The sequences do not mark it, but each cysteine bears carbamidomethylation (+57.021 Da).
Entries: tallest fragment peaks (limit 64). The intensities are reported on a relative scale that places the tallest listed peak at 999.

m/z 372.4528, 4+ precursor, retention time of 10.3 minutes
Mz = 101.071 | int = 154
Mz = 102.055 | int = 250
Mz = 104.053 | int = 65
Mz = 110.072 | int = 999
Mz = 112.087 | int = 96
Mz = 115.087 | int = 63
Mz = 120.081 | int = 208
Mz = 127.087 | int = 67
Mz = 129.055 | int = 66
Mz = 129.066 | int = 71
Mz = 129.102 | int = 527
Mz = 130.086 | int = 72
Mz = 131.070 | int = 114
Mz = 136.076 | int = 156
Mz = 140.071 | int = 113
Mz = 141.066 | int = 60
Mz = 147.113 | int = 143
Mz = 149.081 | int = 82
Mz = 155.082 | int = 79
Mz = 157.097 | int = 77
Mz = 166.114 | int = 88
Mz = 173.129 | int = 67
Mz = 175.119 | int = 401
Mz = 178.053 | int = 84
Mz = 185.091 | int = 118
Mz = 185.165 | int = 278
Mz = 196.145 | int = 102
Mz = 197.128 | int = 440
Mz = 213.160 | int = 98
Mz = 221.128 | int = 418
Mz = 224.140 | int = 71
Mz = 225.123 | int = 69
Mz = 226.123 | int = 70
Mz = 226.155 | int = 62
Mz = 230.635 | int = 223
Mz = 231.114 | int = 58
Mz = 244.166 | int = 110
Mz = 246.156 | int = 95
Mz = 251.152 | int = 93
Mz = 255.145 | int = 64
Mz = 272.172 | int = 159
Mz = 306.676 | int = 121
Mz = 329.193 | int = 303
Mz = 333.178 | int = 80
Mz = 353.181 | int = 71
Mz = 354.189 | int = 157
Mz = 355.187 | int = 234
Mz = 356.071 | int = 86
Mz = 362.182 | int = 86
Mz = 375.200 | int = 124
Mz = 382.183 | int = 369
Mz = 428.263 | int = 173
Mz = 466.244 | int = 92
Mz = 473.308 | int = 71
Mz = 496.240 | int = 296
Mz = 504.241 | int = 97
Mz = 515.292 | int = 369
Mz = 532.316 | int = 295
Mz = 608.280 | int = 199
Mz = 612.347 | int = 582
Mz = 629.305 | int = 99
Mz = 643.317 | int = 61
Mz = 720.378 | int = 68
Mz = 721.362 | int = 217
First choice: QGRGPELHPSVGPR (confidence 99%)
PTMs: none
Formula: C63H103N23O19
Calculated mass: 1485.7801 Da
Backbone bonds with an ion: 6 of 13
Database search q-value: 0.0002
Protein: Testis-specific serine kinase substrate (Tsks, A0A140LIA8)
Position in protein: 130-143
Taxon: Mus musculus
Order taken from the database: Q1-H8
Fragment annotation: 110.072: immonium H; 612.347: y6; 175.119: y1; 382.183: b4-NH3; 515.292: y5; 329.193: y3; 102.055: immonium E; 721.362: b7-NH3; 608.280: b6-NH3; 428.263: y4; 272.172: y2; 101.071: a1; 306.676: y6++; 112.087: immonium R-NH3; 720.378: b7-H2O; 255.145: y2-NH3

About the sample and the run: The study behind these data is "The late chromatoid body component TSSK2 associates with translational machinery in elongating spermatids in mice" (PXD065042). Source species: Mus musculus. Sample conditions: strain: C57BL/6; material: testis lysate; treatment: anti-TSSK2 immunoprecipitation; extract: co-immunoprecipitation on Protein G beads. Proteolytic enzyme: trypsin. MS instrument: Q Exactive HF | fragmentation: HCD.